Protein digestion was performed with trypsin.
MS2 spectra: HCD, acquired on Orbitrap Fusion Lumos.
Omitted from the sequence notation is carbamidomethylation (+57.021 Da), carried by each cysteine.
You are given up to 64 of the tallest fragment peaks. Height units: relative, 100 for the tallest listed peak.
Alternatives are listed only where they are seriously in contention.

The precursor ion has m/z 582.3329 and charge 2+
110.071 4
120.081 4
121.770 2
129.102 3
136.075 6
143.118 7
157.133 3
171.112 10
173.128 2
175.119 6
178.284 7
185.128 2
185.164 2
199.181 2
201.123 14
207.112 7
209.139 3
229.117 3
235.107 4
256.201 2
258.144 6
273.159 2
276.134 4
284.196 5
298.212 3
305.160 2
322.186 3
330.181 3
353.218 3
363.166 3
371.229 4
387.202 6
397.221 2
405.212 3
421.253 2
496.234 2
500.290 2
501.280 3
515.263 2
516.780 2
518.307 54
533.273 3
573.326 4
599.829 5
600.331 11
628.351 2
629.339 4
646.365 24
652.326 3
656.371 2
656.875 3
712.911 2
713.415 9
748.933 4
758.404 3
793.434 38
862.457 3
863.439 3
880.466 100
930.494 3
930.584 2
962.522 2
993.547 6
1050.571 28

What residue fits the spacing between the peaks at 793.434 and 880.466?
The gap equals 87.032 and corresponds to serine (S), which has a residue mass of 87.032.

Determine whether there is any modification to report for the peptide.
No.

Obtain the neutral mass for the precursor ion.
1162.651 Da, from (m/z − 1.00728) × 2.

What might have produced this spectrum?
1. LGISFQPVFR, probability 0.99

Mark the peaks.
175.119 y1+ +R; 322.186 y2+ +F; 421.253 y3+ +V; 793.434 y6+ +FQP; 397.221 y6++; 880.466 y7+ +S; 993.547 y8+ +I; 1050.571 y9+ +G; 171.112 b2+ +LG; 284.196 b3+ +I; 371.229 b4+ +S; 305.160 y2-NH3+; 501.280 y4-NH3+; 862.457 y7-H2O+; 863.439 y7-NH3+; 516.780 y9-H2O++; 353.218 b4-H2O+; 500.290 b5-H2O+; 143.118 a2+; 256.201 a3+; 573.326 precursor-H2O++; 173.128 int(IS-CO); 201.123 int(IS); 207.112 int(SF-CO); 235.107 int(SF); 258.144 int(GIS); 276.134 int(FQ); 363.166 int(SFQ); 405.212 int(GISF); 120.081 Imm-F

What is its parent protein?
Kinetochore-associated protein 1 (KNTC1, P50748), residues 1414 to 1423.

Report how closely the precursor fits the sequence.
Theory gives m/z 582.3322; the error is then +1.2 ppm.

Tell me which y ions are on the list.
y1, y2, y3, y6, y7, y8 and y9.

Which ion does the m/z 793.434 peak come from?
m/z 793.434 is labelled y6+, which refers to the last 6 residues (FQPVFR), charge 1+.